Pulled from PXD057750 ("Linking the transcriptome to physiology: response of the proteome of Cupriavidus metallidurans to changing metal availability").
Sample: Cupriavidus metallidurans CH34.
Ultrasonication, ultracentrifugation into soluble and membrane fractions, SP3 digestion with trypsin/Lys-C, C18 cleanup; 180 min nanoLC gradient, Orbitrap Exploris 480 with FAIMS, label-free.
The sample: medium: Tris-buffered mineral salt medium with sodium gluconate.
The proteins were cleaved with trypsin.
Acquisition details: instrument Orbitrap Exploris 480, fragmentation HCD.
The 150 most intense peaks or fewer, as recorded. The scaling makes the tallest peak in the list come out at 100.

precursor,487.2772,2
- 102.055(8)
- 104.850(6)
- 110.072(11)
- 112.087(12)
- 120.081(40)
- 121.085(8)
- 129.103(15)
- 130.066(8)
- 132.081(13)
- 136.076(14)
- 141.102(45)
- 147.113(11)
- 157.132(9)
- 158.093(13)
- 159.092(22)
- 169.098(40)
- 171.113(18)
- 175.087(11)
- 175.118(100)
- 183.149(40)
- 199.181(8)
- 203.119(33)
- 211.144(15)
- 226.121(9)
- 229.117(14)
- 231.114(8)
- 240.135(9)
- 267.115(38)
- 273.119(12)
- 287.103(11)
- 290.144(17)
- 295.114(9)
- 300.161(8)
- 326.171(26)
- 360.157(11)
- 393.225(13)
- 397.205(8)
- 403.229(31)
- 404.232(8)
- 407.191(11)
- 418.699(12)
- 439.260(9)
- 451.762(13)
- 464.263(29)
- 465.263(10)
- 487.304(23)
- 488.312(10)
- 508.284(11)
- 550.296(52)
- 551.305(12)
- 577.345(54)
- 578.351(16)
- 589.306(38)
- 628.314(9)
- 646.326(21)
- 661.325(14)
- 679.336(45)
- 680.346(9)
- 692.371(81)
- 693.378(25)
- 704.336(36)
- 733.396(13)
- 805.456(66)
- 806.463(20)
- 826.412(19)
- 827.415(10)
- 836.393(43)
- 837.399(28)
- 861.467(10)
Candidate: APLDLAAFR (0.99)
Calculated mass: 972.5393 Da; Precursor mass error: +0.6 ppm; Explained intensity: 49%; Backbone bonds with an ion: 7 of 8; Taxon: Cupriavidus metallidurans; Order taken from the database: A7-F8
Matched peaks: y1 175.118, y3 393.225, y4 464.263, y5 577.345, y6 692.371, y7 805.456, y7++ 403.229, y8++ 451.762, b2 169.098, b4 397.205, y1-NH3 158.093, a2 141.102, int PL-CO 183.149, int PL 211.144, int LD 229.117, int PLD 326.171, imm. R-NH3 112.087, imm. F 120.081, imm. F iso1 121.085, y4 iso1 465.263, y5 iso1 578.351, y6 iso1 693.378, y7 iso1 806.463